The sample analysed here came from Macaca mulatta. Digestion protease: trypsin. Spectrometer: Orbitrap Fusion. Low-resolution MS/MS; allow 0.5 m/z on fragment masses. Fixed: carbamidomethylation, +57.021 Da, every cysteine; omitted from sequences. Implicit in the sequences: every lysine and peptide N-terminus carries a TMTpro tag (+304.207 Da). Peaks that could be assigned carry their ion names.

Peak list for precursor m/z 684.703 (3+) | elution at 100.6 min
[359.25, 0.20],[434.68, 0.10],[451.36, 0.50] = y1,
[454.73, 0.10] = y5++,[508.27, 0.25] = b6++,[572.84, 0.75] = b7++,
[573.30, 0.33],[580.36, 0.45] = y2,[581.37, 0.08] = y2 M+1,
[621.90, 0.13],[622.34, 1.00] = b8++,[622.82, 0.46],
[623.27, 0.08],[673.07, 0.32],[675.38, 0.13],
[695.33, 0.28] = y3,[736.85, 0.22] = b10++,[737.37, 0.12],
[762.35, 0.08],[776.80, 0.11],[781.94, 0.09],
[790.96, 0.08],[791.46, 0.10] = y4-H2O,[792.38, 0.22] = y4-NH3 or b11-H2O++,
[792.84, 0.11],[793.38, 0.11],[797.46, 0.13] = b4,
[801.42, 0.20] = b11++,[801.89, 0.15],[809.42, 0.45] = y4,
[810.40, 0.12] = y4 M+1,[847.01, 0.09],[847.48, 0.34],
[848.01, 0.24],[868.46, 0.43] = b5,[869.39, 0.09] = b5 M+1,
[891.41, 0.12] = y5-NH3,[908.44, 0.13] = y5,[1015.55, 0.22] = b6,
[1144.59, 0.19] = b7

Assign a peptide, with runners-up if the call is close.
TFMLAFEVNDEK - confident, 99%

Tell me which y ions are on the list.
y1, y2, y3, y4 and y5.

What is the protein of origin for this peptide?
Alpha-1-acid glycoprotein (ORM1, F7H7G9), residues 127 to 138; it is shared, with other genes numbering 1.

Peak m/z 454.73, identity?
m/z: 454.73 | Ion: y5++ | Description: the last 5 residues (VNDEK), charge 2+

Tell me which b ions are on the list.
b4, b5, b6, b7, b8, b10 and b11.